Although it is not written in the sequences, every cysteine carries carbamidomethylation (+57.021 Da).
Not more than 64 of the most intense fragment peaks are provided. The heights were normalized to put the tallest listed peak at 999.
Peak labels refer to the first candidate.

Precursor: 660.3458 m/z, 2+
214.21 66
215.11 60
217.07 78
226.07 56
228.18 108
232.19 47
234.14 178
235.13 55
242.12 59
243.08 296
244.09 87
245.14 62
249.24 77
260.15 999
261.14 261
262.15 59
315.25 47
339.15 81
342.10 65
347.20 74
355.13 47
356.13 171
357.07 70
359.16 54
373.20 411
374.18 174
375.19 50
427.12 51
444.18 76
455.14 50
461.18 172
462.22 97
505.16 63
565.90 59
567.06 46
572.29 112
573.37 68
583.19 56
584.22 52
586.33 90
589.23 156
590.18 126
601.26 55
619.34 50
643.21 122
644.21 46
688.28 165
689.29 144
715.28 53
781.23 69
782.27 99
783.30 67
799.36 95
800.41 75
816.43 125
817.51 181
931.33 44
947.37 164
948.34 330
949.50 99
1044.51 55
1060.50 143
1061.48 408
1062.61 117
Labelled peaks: y(2)-NH3 at 217.07, y(2) at 234.14, b(2)-H2O at 242.12, b(2)-NH3 at 243.08, b(2) at 260.15, y(3) at 347.20, b(3)-H2O at 355.13, b(3)-NH3 at 356.13, b(3) at 373.20, y(4)-NH3 at 444.18, y(4) at 461.18, y(5)-NH3 at 572.29, y(5) at 589.23, y(6) at 688.28, y(7)-NH3 at 799.36, y(7) at 816.43, y(8) at 947.37, y(9) at 1060.50
Best match: MQLMQVQNLSK
ID confidence: 0.99
Molecular formula: C55H98N16O17S2
Error: +2.5 ppm
Share of listed intensity explained: 45%
Protein: SkfA peptide export ATP-binding protein SkfE (skfE, O31427)
Precursor neutral mass: 1318.677 Da

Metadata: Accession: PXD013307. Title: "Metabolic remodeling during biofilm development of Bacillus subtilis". Sample from Bacillus subtilis subsp. subtilis NCIB 3610 = ATCC 6051 = DSM 10. Sample details: strain: NCIB 3610; material: pellicle biofilm cells; time: 28 h. The proteins were cleaved with trypsin. Fragmented using HCD. Fragment m/z values are accurate only to about 0.5.